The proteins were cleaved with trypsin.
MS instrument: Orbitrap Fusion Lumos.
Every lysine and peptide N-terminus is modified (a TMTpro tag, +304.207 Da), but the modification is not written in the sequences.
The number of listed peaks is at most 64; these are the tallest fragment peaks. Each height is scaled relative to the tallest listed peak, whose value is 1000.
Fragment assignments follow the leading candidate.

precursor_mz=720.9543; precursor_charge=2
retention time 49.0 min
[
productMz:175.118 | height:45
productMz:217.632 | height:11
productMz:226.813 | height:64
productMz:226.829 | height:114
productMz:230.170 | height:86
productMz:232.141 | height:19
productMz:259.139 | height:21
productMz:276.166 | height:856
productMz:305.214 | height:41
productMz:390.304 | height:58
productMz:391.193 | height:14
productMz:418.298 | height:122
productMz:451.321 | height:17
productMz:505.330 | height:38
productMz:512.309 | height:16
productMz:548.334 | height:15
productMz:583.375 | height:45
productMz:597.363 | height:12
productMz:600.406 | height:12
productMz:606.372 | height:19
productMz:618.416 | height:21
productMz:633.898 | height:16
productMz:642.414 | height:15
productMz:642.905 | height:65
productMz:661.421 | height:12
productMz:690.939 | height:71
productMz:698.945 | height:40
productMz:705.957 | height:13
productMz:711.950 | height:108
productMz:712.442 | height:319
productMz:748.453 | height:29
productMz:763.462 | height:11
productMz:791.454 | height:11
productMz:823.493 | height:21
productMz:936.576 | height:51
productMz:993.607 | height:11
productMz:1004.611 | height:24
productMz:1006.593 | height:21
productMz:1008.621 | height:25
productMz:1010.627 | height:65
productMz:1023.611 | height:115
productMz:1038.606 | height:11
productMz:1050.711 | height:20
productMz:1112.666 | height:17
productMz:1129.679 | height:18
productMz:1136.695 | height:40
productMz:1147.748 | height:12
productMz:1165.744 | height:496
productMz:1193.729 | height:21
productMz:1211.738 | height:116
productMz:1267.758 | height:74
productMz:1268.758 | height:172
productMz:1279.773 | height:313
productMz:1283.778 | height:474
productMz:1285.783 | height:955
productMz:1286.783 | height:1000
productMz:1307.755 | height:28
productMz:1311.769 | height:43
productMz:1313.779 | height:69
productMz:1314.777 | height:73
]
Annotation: 175.118 y1; 259.139 y2-17; 276.166 y2; 305.214 tag ion; 390.304 a1; 391.193 y3; 418.298 b1; 505.330 b2; 512.309 y6^2; 583.375 b5^2; 600.406 b3-18; 618.416 b3; 633.898 b6^2; 661.421 IKD internal; 711.950 parent-18^2; 712.442 parent-17^2; 748.453 SIKD internal; 823.493 y4; 936.576 y5; 1006.593 y6-17; 1023.611 y6; 1050.711 b4; 1165.744 b5
Peptide: ISIKDTR, probability 0.99
PTMs: only the fixed ones
Mass error: -1.2 ppm